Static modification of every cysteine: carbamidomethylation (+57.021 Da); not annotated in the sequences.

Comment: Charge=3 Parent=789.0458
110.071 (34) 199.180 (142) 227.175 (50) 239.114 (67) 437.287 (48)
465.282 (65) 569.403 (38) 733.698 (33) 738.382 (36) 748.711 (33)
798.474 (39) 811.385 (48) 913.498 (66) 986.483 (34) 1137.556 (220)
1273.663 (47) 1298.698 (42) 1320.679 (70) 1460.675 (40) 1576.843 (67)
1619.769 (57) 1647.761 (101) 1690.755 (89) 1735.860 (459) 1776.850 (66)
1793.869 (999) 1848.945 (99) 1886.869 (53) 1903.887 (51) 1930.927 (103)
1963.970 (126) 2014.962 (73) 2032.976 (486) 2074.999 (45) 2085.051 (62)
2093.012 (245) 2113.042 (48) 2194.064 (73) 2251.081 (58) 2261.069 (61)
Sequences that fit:
1) NGTEDLPYAMK[Label:13C(6)15N(2)]PIDYYTETK[Label:13C(6)15N(2)]: very likely, 90%
Modified residues: a heavy SILAC label on K11 and a heavy SILAC label on K20
Chemical formula: C93[13C]12H157N19[15N]4O36S
Calculated mass: 2364.1166 Da
Matched intensity: 31%
Bond coverage: 9 of 19
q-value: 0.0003
Protein: Sterol-4-alpha-carboxylate 3-dehydrogenase, decarboxylating (NSDHL, Q15738)
Position in protein: 157-176
Protein's organism: Homo sapiens
Neutral mass: 2364.116 Da
Order not shown by the fragments: P7-Y8, A9-M10, P12-K20
Ions assigned: y12++ at 738.382, y9 at 1137.556, y10 at 1273.663, y14 at 1735.860, y15 at 1848.945, y16 at 1963.970, y17-H2O at 2074.999, y17 at 2093.012, y18 at 2194.064, y19 at 2251.081

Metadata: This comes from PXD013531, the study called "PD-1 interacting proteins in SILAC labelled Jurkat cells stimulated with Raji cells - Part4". Species sampled: Homo sapiens. Jurkat-PD-1-OST cells mixed with SILAC heavy (Lys8/Arg10) Raji cells plus SEE, lysed in n-dodecyl-β-maltoside, Strep-Tactin affinity purification, trypsin digestion; Orbitrap Fusion Lumos HCD data-dependent acquisition. Experimental condition: strain: Jurkat T cells with heavy-labelled Raji B cells; material: PD-1-OST affinity-purified complexes from cell lysate; extract: Strep-Tactin affinity purification. Protein digestion was performed with trypsin. MS instrument: Orbitrap Fusion Lumos. Fragment m/z values are singly charged equivalents where a charge could be assigned, and as recorded otherwise.